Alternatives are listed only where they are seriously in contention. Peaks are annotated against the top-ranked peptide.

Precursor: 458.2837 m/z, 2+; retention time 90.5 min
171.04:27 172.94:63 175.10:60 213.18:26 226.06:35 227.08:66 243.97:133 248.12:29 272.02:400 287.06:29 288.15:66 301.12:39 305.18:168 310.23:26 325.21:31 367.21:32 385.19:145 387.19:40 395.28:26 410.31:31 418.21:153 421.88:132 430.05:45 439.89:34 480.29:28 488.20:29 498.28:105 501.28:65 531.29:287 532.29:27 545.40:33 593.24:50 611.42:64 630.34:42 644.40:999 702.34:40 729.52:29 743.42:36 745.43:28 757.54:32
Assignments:
  248.12 y2 +TK
  305.18 y3 +G
  418.21 y4 +I
  531.29 y5 +L
  644.40 y6 +I
  743.42 y7 +V
  172.94 b2 +DG
  272.02 b3 +V
  385.19 b4 +I
  498.28 b5 +L
  611.42 b6 +I
  287.06 y3-H2O
  288.15 y3-NH3
  367.21 b4-H2O
  480.29 b5-H2O
  593.24 b6-H2O
  243.97 a3
  532.29 y5 isotope
Putative peptide: DGVILIGTK
Match confidence: high, 99%
Mods: none
Theoretical neutral mass: 914.5437 Da
Mass error: +10.0 ppm
Explained intensity: 75%
Backbone bonds with an ion: 6 of 8
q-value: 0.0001
Precursor neutral mass: 914.553 Da
Order not shown by the fragments: D1-G2, T8-K9

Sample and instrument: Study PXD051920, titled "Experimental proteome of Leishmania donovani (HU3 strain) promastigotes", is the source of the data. Sample: Leishmania donovani. Recorded for this sample: strain: HU3; material: promastigote cells; time: mid-logarithmic growth phase; medium: RPMI with 10% fetal bovine serum and hemin. Digestion of the proteins employed trypsin. Run on LTQ Orbitrap Velos. Fragments were measured at unit resolution, so match them within 0.5 m/z.